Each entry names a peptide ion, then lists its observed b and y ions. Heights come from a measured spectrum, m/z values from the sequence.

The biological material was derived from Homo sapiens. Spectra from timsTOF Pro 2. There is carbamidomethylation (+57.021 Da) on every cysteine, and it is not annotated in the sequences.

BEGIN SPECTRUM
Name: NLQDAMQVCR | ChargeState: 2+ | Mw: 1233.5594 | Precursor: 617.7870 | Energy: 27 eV
m/z, Intensität, Zuordnung
228.134, 23.4, b_2
335.150, 21.1, y_2
434.218, 16.7, y_3
471.220, 17.4, b_4
542.257, 15.3, b_5
562.277, 10.9, y_4
673.297, 15.4, b_6
693.317, 11.3, y_5
764.354, 28.9, y_6
801.356, 16.9, b_7
879.381, 100.0, y_7
900.424, 16.6, b_8
1007.440, 30.5, y_8
END SPECTRUM

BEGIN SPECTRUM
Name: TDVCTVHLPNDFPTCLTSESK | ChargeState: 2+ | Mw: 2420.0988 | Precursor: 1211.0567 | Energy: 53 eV
m/z, Intensität, Zuordnung
577.229, 42.1, b_5
676.297, 70.4, b_6
813.356, 68.4, b_7
926.440, 100.0, b_8
1022.482, 38.8, y_9
1023.493, 66.5, b_9
1169.551, 44.7, y_10
1398.621, 61.9, y_12
END SPECTRUM

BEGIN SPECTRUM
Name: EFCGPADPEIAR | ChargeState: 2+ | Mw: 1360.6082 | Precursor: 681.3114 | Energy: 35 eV
m/z, Intensität, Zuordnung
277.118, 38.1, b_2
359.240, 39.2, y_3
437.149, 45.4, b_3
488.283, 21.6, y_4
585.336, 100.0, y_5
700.362, 22.3, y_6
771.400, 37.4, y_7
868.452, 55.3, y_8
925.474, 45.8, y_9
1085.504, 30.8, y_10
END SPECTRUM

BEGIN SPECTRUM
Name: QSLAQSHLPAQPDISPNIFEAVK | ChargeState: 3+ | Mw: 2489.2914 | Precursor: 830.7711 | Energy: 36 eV
m/z, Intensität, Zuordnung
502.774, 59.8, y_9^2
581.304, 38.9, b_11^2
665.356, 100.0, y_12^2
687.344, 32.3, b_13^2
752.369, 43.2, b_7
813.430, 37.1, y_15^2
865.453, 50.6, b_8
917.509, 76.0, y_8
962.505, 31.4, b_9
1004.541, 20.1, y_9
1033.542, 63.8, b_10
1161.601, 22.3, b_11
1232.652, 28.4, y_11
END SPECTRUM

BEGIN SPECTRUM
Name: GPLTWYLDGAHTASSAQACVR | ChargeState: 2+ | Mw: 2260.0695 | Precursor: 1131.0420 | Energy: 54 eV
m/z, Intensität, Zuordnung
718.356, 99.0, b_6
949.452, 100.0, y_9
1050.500, 63.3, y_10
1312.632, 45.9, b_12
1315.617, 55.1, y_13
1430.644, 65.3, y_14
END SPECTRUM

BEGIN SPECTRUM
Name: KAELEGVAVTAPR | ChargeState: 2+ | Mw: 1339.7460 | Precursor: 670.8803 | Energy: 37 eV
m/z, Intensität, Zuordnung
272.172, 41.7, y_2
329.182, 44.3, b_3
442.266, 4.7, b_4
444.257, 34.9, y_4
543.325, 44.3, y_5
571.309, 44.8, b_5
614.362, 49.5, y_6
713.430, 43.2, y_7
727.398, 10.4, b_7
770.452, 100.0, y_8
798.436, 56.2, b_8
897.504, 36.5, b_9
899.495, 77.1, y_9
1012.579, 44.3, y_10
1141.621, 39.1, y_11
1212.658, 26.0, y_12
END SPECTRUM